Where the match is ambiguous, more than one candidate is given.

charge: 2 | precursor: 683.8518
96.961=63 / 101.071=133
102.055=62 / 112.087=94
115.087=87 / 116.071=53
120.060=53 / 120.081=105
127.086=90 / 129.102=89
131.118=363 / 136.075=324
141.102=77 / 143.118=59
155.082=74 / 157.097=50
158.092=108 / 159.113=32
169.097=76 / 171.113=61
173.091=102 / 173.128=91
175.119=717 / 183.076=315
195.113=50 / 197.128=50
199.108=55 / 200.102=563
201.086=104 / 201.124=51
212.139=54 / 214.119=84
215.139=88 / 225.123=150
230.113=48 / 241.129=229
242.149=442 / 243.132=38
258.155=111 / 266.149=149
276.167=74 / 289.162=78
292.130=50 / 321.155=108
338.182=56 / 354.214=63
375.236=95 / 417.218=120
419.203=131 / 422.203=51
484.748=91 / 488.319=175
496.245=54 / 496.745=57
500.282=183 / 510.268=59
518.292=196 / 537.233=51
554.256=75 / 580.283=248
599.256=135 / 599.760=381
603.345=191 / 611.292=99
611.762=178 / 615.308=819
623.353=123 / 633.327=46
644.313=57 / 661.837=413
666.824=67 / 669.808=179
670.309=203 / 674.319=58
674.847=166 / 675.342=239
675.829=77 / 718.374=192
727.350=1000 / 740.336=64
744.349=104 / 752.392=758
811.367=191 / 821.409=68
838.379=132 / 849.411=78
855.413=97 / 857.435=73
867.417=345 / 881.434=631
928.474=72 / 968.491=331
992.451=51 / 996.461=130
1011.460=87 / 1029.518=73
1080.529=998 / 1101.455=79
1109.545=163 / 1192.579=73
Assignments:
- y1, 175.12
- y2, 338.18
- y4, 510.27
- y5, 623.35
- y6, 752.39
- y7, 867.42
- y8, 996.46
- y9, 1109.55
- y10(2+), 633.33
- b2, 258.16
- b4, 500.28
- b5, 615.31
- b6, 744.35
- b7, 857.44
- b8, 928.47
- b9, 1029.52
- b10, 1192.58
- y1-NH3, 158.09
- y2-NH3, 321.16
- y3-NH3, 422.20
- y7-H2O, 849.41
- b2-NH3, 241.13
- b3-NH3, 354.21
- precursor-H2O(2+), 674.85
- precursor-NH3(2+), 675.34
- imm. E, 102.06
- imm. R-NH3, 112.09
- imm. Y, 136.08
Call: TRLEN[+0.9840]EIATYR
Certainty: 0.99
Modifications: deamidation on N5
Theoretical neutral mass: 1365.6888 Da
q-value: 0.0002
Neutral mass: 1365.689 Da
Order not shown by the fragments: none

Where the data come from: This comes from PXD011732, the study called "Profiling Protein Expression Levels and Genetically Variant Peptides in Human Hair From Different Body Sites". Organism of origin: Homo sapiens. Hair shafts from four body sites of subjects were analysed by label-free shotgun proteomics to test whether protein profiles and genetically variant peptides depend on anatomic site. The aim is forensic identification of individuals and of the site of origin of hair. Protease used: trypsin. Instrument and fragmentation method: Q Exactive, HCD.